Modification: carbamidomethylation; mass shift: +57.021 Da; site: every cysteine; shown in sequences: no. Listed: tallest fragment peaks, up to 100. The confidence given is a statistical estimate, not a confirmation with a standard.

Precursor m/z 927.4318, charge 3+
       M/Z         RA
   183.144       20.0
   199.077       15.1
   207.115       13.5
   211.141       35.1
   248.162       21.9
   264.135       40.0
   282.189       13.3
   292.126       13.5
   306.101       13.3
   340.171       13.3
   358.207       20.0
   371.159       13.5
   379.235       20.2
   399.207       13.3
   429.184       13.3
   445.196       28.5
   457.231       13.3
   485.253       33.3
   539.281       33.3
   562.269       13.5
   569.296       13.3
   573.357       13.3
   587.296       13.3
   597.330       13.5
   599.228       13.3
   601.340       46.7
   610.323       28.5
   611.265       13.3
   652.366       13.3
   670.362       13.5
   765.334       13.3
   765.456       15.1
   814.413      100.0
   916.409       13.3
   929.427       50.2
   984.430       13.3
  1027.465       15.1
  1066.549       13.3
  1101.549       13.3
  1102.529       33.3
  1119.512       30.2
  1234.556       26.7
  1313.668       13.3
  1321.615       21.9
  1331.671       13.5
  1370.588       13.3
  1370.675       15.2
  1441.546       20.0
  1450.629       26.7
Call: QYPIVSIEDGLDESDW[Trp->Kynurenin]DGFAYQTK
Probability: 0.40
Precursor neutral mass: 2779.274 Da
Ion assignments:
248.162  y2
264.135  a2
292.126  b2
358.207  y3-H2O
445.196  internal SIED
539.281  y4
601.340  b5
610.323  y5
670.362  b6-H2O
814.413  y7
929.427  y8
1102.529  b10
1119.512  y9
1234.556  y10
1450.629  y12

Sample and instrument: The sample under study is from Escherichia coli. Experimental condition: extract: phosphopeptide enrichment. The peptides come from proteins digested with trypsin. Acquisition was done on TripleTOF 5600.